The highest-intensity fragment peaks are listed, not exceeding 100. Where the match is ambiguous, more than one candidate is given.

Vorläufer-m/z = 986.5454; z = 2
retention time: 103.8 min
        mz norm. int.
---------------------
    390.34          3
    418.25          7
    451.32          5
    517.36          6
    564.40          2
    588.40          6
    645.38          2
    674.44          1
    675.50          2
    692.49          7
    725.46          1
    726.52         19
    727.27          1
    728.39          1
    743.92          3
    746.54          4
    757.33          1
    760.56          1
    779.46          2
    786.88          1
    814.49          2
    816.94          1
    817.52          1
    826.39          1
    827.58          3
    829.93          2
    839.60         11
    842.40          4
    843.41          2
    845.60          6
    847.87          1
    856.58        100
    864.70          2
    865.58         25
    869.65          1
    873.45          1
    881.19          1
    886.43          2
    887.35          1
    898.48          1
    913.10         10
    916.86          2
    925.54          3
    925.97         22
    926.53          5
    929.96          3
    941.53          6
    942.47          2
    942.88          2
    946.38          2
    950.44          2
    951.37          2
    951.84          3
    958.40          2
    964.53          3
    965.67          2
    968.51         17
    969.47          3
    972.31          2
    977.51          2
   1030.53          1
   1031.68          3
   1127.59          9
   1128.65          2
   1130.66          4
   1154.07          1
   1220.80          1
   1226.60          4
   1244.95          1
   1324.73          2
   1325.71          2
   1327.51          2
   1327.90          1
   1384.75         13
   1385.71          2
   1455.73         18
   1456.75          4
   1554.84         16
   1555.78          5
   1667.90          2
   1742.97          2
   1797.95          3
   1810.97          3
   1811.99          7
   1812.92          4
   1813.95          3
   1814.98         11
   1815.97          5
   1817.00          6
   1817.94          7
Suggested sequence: [+304.2071]-LVAGTVWVNC[+57.0215]FFVR [99%]
Formula: C87[13C]7H143N21[15N]2O21S | Calculated mass: 1971.0725 Da | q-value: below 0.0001 | From protein: 5-carboxymethyl-2-hydroxymuconate semialdehyde dehydrogenase (KY5_2590c, A0A291Q7U1) | Residues: 449-462 | Species: Streptomyces formicae | Neutral mass: 1971.076 Da | Order taken from the database: G4-T5, N9-V13
Peak labels:
390.34,a1
418.25,b1
517.36,b2
588.40,b3
746.54,b5
827.58,b6-H2O
842.40,y6
843.41,y6 isotope
845.60,b6
941.53,y7
942.47,y7 isotope
1031.68,b7
1127.59,y8
1128.65,y8 isotope
1130.66,b8
1226.60,y9
1384.75,y11
1385.71,y11 isotope
1455.73,y12
1456.75,y12 isotope
1554.84,y13
1555.78,y13 isotope
1797.95,b13

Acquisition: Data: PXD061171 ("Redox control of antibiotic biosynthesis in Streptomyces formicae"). The material is from Streptomyces formicae. Experimental condition: material: whole-cell biomass; medium: SFM agar; time: 5 days growth. Digestion of the proteins employed trypsin. Instrument and fragmentation method: Orbitrap Eclipse, CID. Fragment m/z values are accurate only to about 0.5.